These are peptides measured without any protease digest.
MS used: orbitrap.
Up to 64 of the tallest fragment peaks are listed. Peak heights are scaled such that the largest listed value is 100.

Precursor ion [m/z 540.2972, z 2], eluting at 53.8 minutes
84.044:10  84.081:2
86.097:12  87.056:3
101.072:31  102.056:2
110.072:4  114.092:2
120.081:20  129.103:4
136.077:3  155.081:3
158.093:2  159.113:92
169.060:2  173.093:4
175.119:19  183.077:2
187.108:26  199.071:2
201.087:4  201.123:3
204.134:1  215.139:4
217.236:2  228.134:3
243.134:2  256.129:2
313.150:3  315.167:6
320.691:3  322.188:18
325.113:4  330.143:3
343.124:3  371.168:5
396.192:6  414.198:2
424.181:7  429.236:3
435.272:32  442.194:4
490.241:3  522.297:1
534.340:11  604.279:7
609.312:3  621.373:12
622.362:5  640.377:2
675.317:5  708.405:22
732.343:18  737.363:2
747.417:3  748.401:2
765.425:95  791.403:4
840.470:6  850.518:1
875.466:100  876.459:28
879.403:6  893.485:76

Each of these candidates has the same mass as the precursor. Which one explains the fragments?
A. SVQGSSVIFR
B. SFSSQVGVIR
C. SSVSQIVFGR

A
Ion types: b and y; matched: 10 for A, 1 for B and 1 for C.

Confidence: high
Peak assignments: 84.044: imm(Q-NH3) | 86.097: imm(L/I) | 101.072: imm(Q) | 120.081: imm(F) | 158.093: y1-NH3 | 159.113: a2 | 175.119: y1 | 187.108: b2 | 228.134: int. VQ | 315.167: b3 | 322.188: y2 | 435.272: y3 | 442.194: b5-NH3 | 534.340: y4 | 621.373: y5 | 708.405: y6 | 747.417: y7-H2O | 748.401: y7-NH3 | 765.425: y7 | 875.466: y8-H2O | 876.459: y8-NH3 | 893.485: y8